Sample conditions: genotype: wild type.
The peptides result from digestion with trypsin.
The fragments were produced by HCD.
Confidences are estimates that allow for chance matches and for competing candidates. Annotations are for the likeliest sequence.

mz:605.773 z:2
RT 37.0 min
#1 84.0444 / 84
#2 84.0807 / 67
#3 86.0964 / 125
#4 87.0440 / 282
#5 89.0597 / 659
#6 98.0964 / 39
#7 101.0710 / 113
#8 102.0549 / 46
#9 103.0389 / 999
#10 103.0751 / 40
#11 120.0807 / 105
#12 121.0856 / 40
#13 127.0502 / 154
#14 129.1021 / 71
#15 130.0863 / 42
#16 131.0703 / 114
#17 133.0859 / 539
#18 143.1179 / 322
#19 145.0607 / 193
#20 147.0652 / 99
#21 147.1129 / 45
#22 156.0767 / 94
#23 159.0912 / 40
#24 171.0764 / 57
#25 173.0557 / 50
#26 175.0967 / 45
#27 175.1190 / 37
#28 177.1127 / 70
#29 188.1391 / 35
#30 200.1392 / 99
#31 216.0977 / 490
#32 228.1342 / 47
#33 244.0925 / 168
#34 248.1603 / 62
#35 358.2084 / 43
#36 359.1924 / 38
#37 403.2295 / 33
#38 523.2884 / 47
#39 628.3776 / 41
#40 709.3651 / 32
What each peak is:
147.11	y1
248.16	y2
523.29	y4
709.37	y5
173.06	b1
244.09	b2
129.10	y1-H2O
130.09	y1-NH3
358.21	y3-H2O
359.19	y3-NH3
145.06	a1
216.10	a2
84.04	imm E-H2O
84.08	imm K-NH3
101.07	imm Q
102.05	imm E
120.08	imm F
159.09	imm W
What it could be:
  (+57.02)-DAEEWFQTK	more likely than not, 70%
Measured neutral mass: 1209.531 Da